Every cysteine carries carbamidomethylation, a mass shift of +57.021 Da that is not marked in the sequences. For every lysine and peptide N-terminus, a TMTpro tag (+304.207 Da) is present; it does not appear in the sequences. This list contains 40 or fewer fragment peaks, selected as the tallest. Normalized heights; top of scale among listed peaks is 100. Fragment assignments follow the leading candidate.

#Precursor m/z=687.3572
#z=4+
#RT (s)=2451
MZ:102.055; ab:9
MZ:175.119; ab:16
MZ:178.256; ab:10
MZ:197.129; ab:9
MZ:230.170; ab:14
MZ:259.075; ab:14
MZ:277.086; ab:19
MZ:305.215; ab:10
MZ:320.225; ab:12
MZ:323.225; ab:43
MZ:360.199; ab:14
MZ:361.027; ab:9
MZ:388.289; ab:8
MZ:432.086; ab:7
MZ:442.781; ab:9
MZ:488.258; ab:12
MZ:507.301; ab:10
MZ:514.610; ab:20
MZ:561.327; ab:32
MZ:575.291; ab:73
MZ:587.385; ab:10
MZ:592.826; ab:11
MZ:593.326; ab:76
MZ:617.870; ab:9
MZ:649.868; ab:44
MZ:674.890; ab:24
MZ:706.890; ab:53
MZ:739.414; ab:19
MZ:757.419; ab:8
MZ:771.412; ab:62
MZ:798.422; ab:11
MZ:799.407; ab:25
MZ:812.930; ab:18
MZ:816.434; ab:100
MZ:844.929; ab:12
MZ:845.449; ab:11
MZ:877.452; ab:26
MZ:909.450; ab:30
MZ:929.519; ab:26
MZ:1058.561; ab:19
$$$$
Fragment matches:
- y1, 175.119
- y3, 360.199
- y4, 488.258
- y5, 575.291
- y7, 816.434
- y8, 929.519
- y9, 1058.561
- b2^2, 442.781
- b3^2, 507.301
- b5^2, 593.326
- b6^2, 649.868
- b7^2, 706.890
- b8^2, 771.412
- b9^2, 844.929
- b10^2, 909.450
- y7-H2O, 798.422
- y7-NH3, 799.407
- int. M[+15.9949]E-H2O, 259.075
- int. M[+15.9949]E, 277.086
- imm(E), 102.055
- cleaved tag, 305.215
Best match: KM[+15.9949]EGDLNEM[+15.9949]EIQLSQANR
Posterior probability: 99%
Lower-ranked matches: nothing close
PTMs: oxidation on M2 and oxidation on M9
Mass error: +2.7 ppm
Cleavages seen: 13 of 17
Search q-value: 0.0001
Neutral mass: 2745.400 Da
Residues the ladder does not order: K1-M2, G4-D5, Q12-L13, A16-N17

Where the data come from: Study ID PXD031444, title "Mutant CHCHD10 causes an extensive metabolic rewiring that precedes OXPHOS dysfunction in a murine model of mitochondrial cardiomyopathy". The sample was obtained from Mus musculus. Experimental condition: material: heart. Digestion enzyme: trypsin. Tandem mass spectra were obtained on Orbitrap Fusion Lumos by means of HCD fragmentation.